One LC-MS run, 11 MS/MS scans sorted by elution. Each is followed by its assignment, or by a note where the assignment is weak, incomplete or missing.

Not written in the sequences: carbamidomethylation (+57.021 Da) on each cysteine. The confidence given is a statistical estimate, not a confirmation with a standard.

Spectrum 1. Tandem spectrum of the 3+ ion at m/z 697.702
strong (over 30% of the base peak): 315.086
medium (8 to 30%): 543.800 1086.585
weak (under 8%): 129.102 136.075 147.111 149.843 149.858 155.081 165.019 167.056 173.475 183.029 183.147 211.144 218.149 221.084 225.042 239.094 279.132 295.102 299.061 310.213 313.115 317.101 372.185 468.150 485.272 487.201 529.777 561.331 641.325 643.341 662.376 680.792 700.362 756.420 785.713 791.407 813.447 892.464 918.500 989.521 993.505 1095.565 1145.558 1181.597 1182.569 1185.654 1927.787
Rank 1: K[GG]EITGIGPSTTTETETIAK
Match probability: 90%
Modifications: a diglycine remnant of ubiquitin on K1
Elemental formula: C88H151N23O35
Bonds covered: 13 of 18
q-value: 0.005
Source protein: Vacuolar protein sorting-associated protein 26A (Vps26a, P40336)
Annotated peaks: y1 = 147.111; y2 = 218.149; y5 = 561.331; y6 = 662.376; y7 = 791.407; y8 = 892.464; y9 = 993.505; y11 = 1181.597; b2 = 372.185; b3 = 485.272; b5 = 643.341; b6 = 756.420; b7 = 813.447; y1-H2O = 129.102

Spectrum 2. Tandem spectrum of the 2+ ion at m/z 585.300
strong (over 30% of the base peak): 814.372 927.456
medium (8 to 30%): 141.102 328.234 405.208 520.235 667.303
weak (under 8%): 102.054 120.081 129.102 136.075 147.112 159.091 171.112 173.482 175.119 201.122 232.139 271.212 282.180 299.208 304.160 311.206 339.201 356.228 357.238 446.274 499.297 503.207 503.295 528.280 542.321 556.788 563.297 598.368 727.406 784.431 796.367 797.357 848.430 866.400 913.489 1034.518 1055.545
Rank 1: K[GG]LFEFDTR
Match probability: 65%
Not ruled out: K[GG]LFFEDTR, probability 5%
Annotated peaks, assuming the first: y1 = 175.119; y5 = 667.303; y6 = 814.372; y7 = 927.456; b2 = 356.228; b3 = 503.295; y6-H2O = 796.367; b2-NH3 = 339.201; a2 = 328.234; Imm-E = 102.054; Imm-F = 120.081

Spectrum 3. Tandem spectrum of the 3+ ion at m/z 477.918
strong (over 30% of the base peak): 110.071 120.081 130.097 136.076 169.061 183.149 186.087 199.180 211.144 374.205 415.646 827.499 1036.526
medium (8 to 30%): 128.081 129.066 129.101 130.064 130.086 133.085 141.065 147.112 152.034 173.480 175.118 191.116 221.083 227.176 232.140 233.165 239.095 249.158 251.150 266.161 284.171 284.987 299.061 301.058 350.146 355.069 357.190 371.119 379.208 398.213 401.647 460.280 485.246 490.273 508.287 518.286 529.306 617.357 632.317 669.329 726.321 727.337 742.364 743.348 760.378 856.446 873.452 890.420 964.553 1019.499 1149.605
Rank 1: GQPIYIQFSNHK
Match probability: 99%
Modifications: none
Elemental formula: C66H98N18O18
Bonds covered: 10 of 11
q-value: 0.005
Source protein: Polypyrimidine tract-binding protein 1 (Ptbp1, P17225)
Annotated peaks: y1 = 147.112; y2 = 284.171; y3 = 398.213; y4 = 485.246; y5 = 632.317; y6 = 760.378; y7 = 873.452; y8 = 1036.526; y9 = 1149.605; b2 = 186.087; y1-H2O = 129.101; y1-NH3 = 130.086; y2-H2O = 266.161; y6-H2O = 742.364; y6-NH3 = 743.348; y8-NH3 = 1019.499; b2-NH3 = 169.061; PIY internal = 374.205; Imm-H = 110.071; Imm-F = 120.081; Imm-Y = 136.076

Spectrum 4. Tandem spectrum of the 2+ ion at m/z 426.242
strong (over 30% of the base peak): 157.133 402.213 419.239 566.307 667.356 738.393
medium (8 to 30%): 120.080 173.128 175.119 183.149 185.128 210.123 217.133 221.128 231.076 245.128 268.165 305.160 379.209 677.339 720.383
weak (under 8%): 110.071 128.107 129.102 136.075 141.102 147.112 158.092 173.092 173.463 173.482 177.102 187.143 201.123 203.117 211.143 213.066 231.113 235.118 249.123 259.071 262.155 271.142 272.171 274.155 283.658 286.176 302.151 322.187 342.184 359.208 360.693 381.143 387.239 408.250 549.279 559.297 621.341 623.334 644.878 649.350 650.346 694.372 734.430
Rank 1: LATFPFR
Match probability: 95%
Modifications: none
Elemental formula: C42H62N10O9
Bonds covered: 6 of 6
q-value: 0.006
Source protein: 4-hydroxy-2-oxoglutarate aldolase, mitochondrial (Hoga1, Q9DCU9)
Annotated peaks: y1 = 175.119; y2 = 322.187; y3 = 419.239; y4 = 566.307; y4^2 = 283.658; y5 = 667.356; y6 = 738.393; b2 = 185.128; b3 = 286.176; y1-NH3 = 158.092; y2-NH3 = 305.160; y3-NH3 = 402.213; y4-NH3 = 549.279; y5-H2O = 649.350; y6-H2O = 720.383; y6-H2O^2 = 360.693; b3-H2O = 268.165; a2 = 157.133; AT internal = 173.092; FP-CO internal = 217.133; TF-CO internal = 221.128; TF-H2O internal = 231.113; FP internal = 245.128; TF internal = 249.123; Imm-F = 120.080

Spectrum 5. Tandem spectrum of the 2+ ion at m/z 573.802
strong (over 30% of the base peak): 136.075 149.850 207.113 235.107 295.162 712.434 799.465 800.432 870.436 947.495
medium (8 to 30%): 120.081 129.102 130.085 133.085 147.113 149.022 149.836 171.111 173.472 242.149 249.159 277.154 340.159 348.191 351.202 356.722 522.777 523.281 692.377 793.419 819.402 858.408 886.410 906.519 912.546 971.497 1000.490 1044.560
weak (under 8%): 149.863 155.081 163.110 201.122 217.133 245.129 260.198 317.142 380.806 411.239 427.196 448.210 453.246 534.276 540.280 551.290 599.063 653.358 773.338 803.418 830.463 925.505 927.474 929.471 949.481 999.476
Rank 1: unassigned

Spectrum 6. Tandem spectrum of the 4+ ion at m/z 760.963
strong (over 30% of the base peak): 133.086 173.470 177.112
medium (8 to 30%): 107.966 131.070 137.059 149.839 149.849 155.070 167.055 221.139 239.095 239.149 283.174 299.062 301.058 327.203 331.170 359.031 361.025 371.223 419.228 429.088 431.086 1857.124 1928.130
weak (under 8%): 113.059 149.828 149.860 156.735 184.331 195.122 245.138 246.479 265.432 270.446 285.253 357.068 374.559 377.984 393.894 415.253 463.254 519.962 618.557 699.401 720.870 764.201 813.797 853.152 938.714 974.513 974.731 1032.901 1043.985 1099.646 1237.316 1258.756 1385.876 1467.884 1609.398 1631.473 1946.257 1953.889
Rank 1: no reliable match

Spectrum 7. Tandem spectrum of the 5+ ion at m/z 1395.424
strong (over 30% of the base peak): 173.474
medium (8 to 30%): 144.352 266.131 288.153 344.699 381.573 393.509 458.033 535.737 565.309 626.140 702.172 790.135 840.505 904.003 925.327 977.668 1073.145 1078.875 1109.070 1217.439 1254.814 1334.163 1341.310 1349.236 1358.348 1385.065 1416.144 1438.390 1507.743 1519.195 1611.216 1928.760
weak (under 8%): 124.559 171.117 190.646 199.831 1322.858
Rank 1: no confident match

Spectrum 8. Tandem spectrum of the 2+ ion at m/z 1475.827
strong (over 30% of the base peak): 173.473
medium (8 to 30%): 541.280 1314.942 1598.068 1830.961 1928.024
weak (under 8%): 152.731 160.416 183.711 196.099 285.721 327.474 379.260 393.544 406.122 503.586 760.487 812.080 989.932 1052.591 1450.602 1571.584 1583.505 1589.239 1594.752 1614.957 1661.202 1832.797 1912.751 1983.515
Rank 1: no reliable match

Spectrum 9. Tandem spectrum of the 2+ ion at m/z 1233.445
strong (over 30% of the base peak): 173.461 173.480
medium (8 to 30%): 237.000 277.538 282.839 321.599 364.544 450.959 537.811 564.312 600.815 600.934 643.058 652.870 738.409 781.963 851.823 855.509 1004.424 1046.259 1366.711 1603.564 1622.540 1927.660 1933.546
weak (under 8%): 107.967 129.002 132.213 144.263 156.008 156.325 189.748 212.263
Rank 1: not identified

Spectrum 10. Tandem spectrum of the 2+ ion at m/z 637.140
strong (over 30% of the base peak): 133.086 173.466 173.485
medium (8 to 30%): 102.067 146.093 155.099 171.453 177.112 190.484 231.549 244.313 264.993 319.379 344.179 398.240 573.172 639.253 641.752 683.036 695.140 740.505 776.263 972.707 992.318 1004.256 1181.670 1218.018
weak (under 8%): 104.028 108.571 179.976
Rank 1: no peptide assigned

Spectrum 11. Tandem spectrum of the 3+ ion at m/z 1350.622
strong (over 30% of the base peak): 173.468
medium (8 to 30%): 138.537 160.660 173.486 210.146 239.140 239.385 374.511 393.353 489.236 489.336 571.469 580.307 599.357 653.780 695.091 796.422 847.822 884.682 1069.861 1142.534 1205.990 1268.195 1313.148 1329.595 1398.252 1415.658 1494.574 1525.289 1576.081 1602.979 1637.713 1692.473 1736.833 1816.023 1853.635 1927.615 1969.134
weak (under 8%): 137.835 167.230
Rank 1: none found

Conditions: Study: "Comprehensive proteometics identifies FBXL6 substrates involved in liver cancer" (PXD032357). Organism(s): Mus musculus. Tissue ground in liquid nitrogen, lysed in 8 M urea with protease inhibitors and sonicated; proteins digested and ubiquitinated peptides enriched for label-free quantitative ubiquitomics on an Orbitrap Fusion. Protease: trypsin. Run on Orbitrap Fusion, fragmented with HCD.